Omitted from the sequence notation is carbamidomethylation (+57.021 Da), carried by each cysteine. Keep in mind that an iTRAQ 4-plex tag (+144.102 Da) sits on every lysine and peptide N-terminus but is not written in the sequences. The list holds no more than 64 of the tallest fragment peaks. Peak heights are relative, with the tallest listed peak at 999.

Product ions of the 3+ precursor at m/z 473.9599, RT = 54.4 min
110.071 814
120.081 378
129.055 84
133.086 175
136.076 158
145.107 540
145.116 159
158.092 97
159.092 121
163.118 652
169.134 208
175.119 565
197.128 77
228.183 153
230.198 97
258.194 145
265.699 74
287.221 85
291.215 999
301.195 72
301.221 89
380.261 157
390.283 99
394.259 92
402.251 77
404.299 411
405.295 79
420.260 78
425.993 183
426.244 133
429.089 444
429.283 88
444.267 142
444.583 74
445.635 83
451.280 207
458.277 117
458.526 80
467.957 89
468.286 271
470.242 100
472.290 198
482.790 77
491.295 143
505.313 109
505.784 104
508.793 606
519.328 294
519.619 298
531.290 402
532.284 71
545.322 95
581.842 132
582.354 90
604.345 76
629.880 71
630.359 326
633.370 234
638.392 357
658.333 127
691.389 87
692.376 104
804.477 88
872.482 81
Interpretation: LKAWNDIK
Reliability: firm, 99%
Modifications: only the fixed ones; Calculated monoisotopic mass: 1418.8611 Da; Mass error: -2.3 ppm; Explained intensity: 35%; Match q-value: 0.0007; Protein match: Large ribosomal subunit protein uL4 (RPL4, P36578); Species: Homo sapiens; Measured neutral mass: 1418.858 Da
Ions assigned: y1 (291.215); y2 (404.299); y3 (519.328); y4 (633.370); y7(2+) (581.842); b1 (258.194); b2(2+) (265.699); b3(2+) (301.221); b4(2+) (394.259); b5(2+) (451.280); b6(2+) (508.793); y6-H2O (872.482); a1 (230.198); p-H2O(3+) (467.957); p-NH3(3+) (468.286); immonium W (159.092); cleaved tag (145.107); y7(2+) isotope (582.354)

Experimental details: Derived from Homo sapiens. iTRAQ 4-plex labelled peptides from HCT116 clones, SCX fractionation, reversed-phase LC-MS/MS on LTQ Orbitrap Velos with HCD (and CID) fragmentation. Sample details: strain: HCT116; material: cells; health: colorectal cancer; itraq mix: metastatic clone (116, 117) vs non-metastatic parent clone (114, 115). The sample was digested using trypsin. The instrument used was LTQ Orbitrap Velos.